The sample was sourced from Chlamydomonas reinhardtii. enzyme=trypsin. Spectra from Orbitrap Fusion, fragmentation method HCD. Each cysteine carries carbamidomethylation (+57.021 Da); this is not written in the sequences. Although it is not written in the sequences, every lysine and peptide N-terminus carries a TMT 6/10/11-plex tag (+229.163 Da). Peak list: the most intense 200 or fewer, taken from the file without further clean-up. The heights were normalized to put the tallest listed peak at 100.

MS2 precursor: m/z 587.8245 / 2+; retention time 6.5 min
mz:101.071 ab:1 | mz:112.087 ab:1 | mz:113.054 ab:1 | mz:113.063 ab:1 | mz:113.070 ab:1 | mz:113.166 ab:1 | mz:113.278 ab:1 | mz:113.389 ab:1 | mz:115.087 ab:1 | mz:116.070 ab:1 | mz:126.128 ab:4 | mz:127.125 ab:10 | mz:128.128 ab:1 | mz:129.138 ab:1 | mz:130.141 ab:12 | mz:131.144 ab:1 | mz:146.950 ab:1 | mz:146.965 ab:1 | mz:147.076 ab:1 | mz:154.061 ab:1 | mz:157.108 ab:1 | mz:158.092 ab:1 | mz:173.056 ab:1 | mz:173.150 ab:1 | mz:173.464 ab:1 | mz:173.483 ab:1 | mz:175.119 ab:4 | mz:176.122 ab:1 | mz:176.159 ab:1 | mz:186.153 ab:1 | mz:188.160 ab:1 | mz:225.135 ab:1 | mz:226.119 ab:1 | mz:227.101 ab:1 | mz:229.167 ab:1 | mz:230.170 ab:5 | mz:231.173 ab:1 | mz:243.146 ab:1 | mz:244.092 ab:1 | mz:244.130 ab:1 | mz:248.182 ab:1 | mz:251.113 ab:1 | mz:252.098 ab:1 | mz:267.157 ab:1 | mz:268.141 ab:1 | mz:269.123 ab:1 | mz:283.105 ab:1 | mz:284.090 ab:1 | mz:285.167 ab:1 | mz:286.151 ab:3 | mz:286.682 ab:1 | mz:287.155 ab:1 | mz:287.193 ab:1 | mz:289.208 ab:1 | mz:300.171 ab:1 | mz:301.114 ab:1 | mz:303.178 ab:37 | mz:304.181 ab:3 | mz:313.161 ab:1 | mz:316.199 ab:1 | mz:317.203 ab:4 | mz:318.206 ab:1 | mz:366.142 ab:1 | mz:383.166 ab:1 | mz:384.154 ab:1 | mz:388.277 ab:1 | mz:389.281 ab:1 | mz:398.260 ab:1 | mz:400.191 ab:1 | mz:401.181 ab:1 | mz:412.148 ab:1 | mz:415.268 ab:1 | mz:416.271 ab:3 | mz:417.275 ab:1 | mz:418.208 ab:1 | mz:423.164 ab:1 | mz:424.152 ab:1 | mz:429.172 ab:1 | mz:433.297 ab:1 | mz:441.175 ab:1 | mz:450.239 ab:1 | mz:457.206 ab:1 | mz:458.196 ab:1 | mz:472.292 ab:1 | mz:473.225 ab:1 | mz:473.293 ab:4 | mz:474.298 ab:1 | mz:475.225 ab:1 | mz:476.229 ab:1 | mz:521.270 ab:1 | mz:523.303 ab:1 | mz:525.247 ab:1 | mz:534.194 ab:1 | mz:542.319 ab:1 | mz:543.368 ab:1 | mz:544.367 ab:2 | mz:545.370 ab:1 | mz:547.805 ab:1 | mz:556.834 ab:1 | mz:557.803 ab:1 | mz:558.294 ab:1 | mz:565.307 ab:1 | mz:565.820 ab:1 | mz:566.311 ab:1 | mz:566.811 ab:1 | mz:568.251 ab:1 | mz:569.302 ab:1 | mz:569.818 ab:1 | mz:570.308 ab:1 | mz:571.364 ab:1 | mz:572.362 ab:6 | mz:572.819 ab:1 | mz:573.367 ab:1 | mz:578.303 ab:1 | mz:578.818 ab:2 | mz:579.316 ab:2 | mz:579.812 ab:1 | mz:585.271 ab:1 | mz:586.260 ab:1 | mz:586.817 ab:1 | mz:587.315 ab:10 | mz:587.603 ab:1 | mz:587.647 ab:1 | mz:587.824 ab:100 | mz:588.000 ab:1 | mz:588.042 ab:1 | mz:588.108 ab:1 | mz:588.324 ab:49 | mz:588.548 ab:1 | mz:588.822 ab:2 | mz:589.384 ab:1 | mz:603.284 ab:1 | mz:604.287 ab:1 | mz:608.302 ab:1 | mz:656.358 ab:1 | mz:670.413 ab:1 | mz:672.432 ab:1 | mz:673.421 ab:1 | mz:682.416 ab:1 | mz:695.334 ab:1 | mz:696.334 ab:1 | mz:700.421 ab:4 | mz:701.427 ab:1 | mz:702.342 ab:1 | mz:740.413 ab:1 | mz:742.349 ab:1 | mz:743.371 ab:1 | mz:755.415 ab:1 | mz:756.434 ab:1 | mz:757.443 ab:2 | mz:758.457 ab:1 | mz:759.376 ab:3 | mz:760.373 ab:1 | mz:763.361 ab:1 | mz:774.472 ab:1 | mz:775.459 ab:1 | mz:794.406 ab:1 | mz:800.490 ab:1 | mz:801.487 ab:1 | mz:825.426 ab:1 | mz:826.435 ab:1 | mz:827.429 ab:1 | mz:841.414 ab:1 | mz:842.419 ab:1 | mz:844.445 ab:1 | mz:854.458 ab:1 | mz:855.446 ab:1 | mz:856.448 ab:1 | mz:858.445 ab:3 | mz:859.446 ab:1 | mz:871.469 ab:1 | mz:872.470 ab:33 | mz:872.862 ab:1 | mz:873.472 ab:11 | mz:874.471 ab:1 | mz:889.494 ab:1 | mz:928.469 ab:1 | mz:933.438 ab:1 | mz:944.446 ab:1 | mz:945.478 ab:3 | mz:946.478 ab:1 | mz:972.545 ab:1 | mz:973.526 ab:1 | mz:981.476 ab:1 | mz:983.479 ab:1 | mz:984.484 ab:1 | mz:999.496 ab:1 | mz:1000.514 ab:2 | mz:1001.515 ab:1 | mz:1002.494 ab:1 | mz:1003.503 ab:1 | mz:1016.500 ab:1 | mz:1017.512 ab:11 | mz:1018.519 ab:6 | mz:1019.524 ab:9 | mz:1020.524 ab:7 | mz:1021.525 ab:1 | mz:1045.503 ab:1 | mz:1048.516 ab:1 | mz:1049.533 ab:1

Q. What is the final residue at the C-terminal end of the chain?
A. It is arginine (R).

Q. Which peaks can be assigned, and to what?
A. 175.119 is y1 | 303.178 is y2 | 418.208 is y3 | 475.225 is y4 | 603.284 is y5 | 759.376 is y7 | 858.445 is y8 | 317.203 is b1 | 416.271 is b2 | 473.293 is b3 | 572.362 is b4 | 700.421 is b5 | 757.443 is b6 | 872.470 is b7 | 157.108 is y1-18 | 158.092 is y1-17 | 285.167 is y2-18 | 286.151 is y2-17 | 400.191 is y3-18 | 401.181 is y3-17 | 458.196 is y4-17 | 585.271 is y5-18 | 742.349 is y7-17 | 841.414 is y8-17 | 398.260 is b2-18 | 682.416 is b5-18 | 740.413 is b6-17 | 854.458 is b7-18 | 855.446 is b7-17 | 289.208 is a1 | 388.277 is a2 | 544.367 is a4 | 578.818 is parent-18^2 | 587.824 is parent^2 | 173.056 is internal GD | 244.092 is internal DQ | 301.114 is internal QGD | 429.172 is internal QGDQ | 101.071 is Imm-Q | 112.087 is Imm-R-17 | 230.170 is intact tag | 126.128 is reporter ion | 127.125 is reporter ion | 128.128 is reporter ion | 129.138 is reporter ion | 130.141 is reporter ion | 131.144 is reporter ion | 176.122 is y1 iso1 | 231.173 is intact tag iso1 | 287.155 is y2-17 iso1 | 304.181 is y2 iso1 | 318.206 is b1 iso1 | 389.281 is a2 iso1 | 417.275 is b2 iso1 | 474.298 is b3 iso1 | 476.229 is y4 iso1 | 545.370 is a4 iso1 | 573.367 is b4 iso1 | 579.316 is parent-18^2 iso1 | 604.287 is y5 iso1 | 701.427 is b5 iso1 | 760.373 is y7 iso1 | 856.448 is b7-17 iso1 | 859.446 is y8 iso1 | 873.472 is b7 iso1 | 874.471 is b7 iso2

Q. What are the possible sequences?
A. SVGVQGDQR
Conf.: firm